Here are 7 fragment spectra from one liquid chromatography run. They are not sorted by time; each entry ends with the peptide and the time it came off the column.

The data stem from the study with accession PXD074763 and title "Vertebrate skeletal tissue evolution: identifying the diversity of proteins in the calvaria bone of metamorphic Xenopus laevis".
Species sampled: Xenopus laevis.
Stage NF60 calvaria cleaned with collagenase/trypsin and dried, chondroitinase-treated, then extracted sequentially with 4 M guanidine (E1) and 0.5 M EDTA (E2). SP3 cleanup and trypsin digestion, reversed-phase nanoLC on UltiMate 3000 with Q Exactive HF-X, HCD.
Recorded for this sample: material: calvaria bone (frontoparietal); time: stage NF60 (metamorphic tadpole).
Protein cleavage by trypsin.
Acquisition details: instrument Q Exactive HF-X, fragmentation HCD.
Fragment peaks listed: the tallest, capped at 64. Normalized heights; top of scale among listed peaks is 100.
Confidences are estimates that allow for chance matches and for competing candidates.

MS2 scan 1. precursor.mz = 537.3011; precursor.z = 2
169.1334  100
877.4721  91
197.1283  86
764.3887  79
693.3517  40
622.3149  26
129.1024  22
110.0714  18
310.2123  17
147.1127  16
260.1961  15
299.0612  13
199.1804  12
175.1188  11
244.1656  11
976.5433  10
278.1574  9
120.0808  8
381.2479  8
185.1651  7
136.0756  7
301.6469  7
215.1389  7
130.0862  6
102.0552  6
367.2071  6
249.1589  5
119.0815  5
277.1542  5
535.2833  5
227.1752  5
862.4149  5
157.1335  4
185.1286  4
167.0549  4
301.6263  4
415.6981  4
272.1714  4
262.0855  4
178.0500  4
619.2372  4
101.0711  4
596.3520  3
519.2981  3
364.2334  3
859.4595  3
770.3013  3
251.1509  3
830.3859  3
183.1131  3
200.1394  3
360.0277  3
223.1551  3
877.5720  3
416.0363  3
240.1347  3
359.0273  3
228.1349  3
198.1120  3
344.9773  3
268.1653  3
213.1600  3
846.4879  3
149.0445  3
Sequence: PVIAASSSSVR
How sure: 99%
Explained peaks: 157.1335 [internal IA-CO], 169.1334 [a2+], 175.1188 [y1+], 185.1286 [internal IA], 185.1651 [internal VI-CO], 197.1283 [b2+], 213.1600 [internal VI], 310.2123 [b3+], 381.2479 [b4+], 535.2833 [y5+], 622.3149 [y6+], 693.3517 [y7+], 764.3887 [y8+], 859.4595 [y9-H2O+], 877.4721 [y9+], 976.5433 [y10+]
Elution time: 17.7 minutes

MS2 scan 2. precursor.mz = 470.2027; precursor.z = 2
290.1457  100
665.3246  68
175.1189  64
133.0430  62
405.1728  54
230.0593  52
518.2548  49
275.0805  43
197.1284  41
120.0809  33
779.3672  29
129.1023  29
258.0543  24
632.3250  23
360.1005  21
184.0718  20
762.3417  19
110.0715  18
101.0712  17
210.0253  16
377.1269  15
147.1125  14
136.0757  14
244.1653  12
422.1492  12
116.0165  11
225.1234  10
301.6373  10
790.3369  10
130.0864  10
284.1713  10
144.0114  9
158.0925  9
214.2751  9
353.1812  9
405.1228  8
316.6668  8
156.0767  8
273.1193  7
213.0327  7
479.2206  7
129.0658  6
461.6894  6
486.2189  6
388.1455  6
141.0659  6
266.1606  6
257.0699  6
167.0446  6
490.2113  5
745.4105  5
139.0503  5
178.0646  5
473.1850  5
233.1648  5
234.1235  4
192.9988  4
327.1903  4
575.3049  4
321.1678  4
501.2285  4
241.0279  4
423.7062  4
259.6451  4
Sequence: C[Carbamidomethyl]NFLDDR
How sure: 99%
Explained peaks: 120.0809 [imm(F)], 133.0430 [a1+], 158.0925 [y1-NH3+], 175.1189 [y1+], 257.0699 [b2-H2O+], 258.0543 [b2-NH3+], 273.1193 [y2-NH3+], 275.0805 [b2+], 290.1457 [y2+], 388.1455 [y3-NH3+], 405.1228 [b3-NH3+], 405.1728 [y3+], 422.1492 [b3+], 461.6894 [p-NH3++], 501.2285 [y4-NH3+], 518.2548 [y4+], 665.3246 [y5+], 762.3417 [y6-NH3+], 779.3672 [y6+]
Elution time: 24.1 minutes

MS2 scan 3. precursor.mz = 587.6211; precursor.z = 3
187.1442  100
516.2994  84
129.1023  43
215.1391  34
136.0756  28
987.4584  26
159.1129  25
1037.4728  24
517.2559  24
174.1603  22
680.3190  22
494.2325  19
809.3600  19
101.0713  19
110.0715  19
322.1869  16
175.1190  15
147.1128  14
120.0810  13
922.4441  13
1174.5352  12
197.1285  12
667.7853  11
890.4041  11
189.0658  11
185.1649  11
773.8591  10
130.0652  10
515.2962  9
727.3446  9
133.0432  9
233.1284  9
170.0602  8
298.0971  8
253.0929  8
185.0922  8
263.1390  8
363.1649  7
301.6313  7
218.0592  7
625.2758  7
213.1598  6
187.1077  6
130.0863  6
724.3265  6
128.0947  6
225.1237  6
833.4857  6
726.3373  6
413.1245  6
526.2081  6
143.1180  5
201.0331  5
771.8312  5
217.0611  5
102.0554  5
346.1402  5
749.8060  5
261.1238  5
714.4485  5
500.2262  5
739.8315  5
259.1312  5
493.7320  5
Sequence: TLVLC[Carbamidomethyl]HDIEYPNMR
How sure: 99%
Explained peaks: 102.0554 [imm(E)], 110.0715 [imm(H)], 133.0432 [imm(C(cam))], 136.0756 [imm(Y)], 175.1190 [y1+], 187.1442 [a2+], 197.1285 [b2-H2O+], 215.1391 [b2+], 259.1312 [y4++], 413.1245 [internal C[Carbamidomethyl]HD], 500.2262 [y4-NH3+], 517.2559 [y4+], 526.2081 [internal LC[Carbamidomethyl]HD], 667.7853 [y10++], 680.3190 [y5+], 724.3265 [y11++], 773.8591 [y12++], 809.3600 [y6+], 922.4441 [y7+], 1037.4728 [y8+], 1174.5352 [y9+]
Elution time: 36.4 minutes

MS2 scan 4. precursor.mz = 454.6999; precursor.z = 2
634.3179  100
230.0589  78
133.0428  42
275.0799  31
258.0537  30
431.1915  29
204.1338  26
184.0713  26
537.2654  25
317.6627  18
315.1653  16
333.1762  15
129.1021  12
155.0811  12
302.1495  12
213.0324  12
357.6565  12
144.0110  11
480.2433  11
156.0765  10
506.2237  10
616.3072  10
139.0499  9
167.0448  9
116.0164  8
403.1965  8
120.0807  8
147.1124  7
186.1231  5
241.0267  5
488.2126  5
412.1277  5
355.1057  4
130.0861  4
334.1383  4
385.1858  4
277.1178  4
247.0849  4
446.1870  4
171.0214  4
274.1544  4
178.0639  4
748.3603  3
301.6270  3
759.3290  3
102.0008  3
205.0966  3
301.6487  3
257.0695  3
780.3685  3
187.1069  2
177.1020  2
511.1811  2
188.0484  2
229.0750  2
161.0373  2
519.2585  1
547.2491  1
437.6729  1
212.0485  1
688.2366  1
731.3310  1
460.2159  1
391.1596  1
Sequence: C[Carbamidomethyl]NPGFEGK
How sure: 99%
Explained peaks: 120.0807 [imm(F)], 129.1021 [y1-H2O+], 130.0861 [y1-NH3+], 133.0428 [a1+], 147.1124 [y1+], 155.0811 [internal PG], 177.1020 [internal GF-CO], 186.1231 [y2-H2O+], 187.1069 [y2-NH3+], 204.1338 [y2+], 205.0966 [internal GF], 247.0849 [a2+], 257.0695 [b2-H2O+], 258.0537 [b2-NH3+], 275.0799 [b2+], 277.1178 [internal FE], 302.1495 [internal PGF], 315.1653 [y3-H2O+], 317.6627 [y6++], 333.1762 [y3+], 334.1383 [internal GFE], 355.1057 [b3-NH3+], 391.1596 [internal GFEG], 412.1277 [b4-NH3+], 431.1915 [internal PGFE], 446.1870 [p-NH3++], 480.2433 [y4+], 488.2126 [internal PGFEG], 519.2585 [y5-H2O+], 537.2654 [y5+], 616.3072 [y6-H2O+], 634.3179 [y6+], 688.2366 [b6-NH3+], 731.3310 [y7-NH3+], 748.3603 [y7+]
Elution time: 14.4 minutes

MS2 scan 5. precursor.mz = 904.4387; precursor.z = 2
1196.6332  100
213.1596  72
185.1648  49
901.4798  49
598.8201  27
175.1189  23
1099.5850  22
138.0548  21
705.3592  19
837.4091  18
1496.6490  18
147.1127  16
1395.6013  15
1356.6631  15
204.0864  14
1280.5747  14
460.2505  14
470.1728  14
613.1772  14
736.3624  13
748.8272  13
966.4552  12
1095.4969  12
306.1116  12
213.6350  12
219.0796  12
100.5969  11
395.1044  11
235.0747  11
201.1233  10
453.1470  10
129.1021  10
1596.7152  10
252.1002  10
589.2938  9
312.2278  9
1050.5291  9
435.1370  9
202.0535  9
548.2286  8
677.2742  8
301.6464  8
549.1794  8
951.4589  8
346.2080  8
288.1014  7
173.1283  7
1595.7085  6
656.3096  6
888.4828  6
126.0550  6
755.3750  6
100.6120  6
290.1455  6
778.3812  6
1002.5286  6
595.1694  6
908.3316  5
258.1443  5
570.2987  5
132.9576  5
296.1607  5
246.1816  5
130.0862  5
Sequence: IVVTN[Deamidated]GQEETFENAQK
How sure: 99%
Explained peaks: 129.1021 [y1-H2O+], 130.0862 [y1-NH3+], 147.1127 [y1+], 185.1648 [a2+], 213.1596 [b2+], 258.1443 [y2-NH3+], 312.2278 [b3+], 346.2080 [y3+], 460.2505 [y4+], 589.2938 [y5+], 736.3624 [y6+], 748.8272 [y13++], 837.4091 [y7+], 966.4552 [y8+], 1095.4969 [y9+], 1280.5747 [y11+], 1395.6013 [y12+], 1496.6490 [y13+], 1595.7085 [y14+], 1596.7152 [y14+ isotope]
Elution time: 29.1 minutes

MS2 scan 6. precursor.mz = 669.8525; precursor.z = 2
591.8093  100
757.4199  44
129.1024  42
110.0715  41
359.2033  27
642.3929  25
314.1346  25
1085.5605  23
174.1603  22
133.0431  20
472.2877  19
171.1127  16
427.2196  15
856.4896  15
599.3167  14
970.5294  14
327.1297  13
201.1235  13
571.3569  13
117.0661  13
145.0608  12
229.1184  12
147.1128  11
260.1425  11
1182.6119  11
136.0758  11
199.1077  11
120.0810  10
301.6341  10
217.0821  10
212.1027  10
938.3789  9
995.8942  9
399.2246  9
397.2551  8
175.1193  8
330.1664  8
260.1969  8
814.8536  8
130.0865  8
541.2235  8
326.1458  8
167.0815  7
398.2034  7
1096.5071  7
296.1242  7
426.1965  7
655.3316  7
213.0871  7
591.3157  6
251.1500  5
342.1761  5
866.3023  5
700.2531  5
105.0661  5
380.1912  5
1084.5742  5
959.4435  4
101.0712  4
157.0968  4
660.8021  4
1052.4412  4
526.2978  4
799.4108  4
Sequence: GVPN[Deamidated]NVDAVLPSR
How sure: 98%
Explained peaks: 129.1024 [a2+], 157.0968 [b2+], 171.1127 [internal AV], 175.1193 [y1+], 213.0871 [internal PN[Deamidated]], 327.1297 [internal PN[Deamidated]N], 342.1761 [y3-NH3+], 359.2033 [y3+], 399.2246 [internal DAVL], 426.1965 [internal VPN[Deamidated]N], 472.2877 [y4+], 541.2235 [internal PN[Deamidated]NVD], 571.3569 [y5+], 591.8093 [y11++], 642.3929 [y6+], 757.4199 [y7+], 856.4896 [y8+], 970.5294 [y9+], 1085.5605 [y10+], 1182.6119 [y11+]
Elution time: 33.2 minutes

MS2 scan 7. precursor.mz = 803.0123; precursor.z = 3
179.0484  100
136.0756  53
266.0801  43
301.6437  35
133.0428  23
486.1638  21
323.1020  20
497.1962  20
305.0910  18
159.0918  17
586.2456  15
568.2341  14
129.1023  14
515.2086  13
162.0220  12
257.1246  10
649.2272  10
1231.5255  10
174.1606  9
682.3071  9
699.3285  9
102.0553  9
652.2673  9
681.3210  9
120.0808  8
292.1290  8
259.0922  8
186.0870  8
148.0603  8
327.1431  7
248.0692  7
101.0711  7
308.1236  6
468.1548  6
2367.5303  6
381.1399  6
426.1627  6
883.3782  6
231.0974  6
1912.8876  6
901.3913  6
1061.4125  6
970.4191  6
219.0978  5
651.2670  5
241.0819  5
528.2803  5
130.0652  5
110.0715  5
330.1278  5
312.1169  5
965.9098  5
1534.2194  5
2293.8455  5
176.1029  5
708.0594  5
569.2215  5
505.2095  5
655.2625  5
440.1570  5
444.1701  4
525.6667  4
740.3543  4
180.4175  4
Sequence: EEANAALDSC[Carbamidomethyl]VALTGQGAYYGSC[Carbamidomethyl]
How sure: 99%
Explained peaks: 101.0711 [imm(Q)], 102.0553 [a1+], 133.0428 [imm(C(cam))], 136.0756 [imm(Y)], 179.0484 [y1+], 186.0870 [internal AN], 231.0974 [a2+], 241.0819 [b2-H2O+], 248.0692 [y2-H2O+], 257.1246 [internal ANA], 259.0922 [b2+], 266.0801 [y2+], 292.1290 [internal GAY], 305.0910 [y3-H2O+], 308.1236 [internal YGS], 312.1169 [b3-H2O+], 323.1020 [y3+], 330.1278 [b3+], 426.1627 [b4-H2O+], 444.1701 [b4+], 468.1548 [y4-H2O+], 486.1638 [y4+], 497.1962 [b5-H2O+], 515.2086 [b5+], 568.2341 [b6-H2O+], 569.2215 [b6-NH3+], 586.2456 [b6+], 649.2272 [y5+], 681.3210 [b7-H2O+], 682.3071 [b7-NH3+], 699.3285 [b7+], 883.3782 [b9-H2O+], 901.3913 [b9+], 1061.4125 [b10+], 1231.5255 [b12+]
Elution time: 51.0 minutes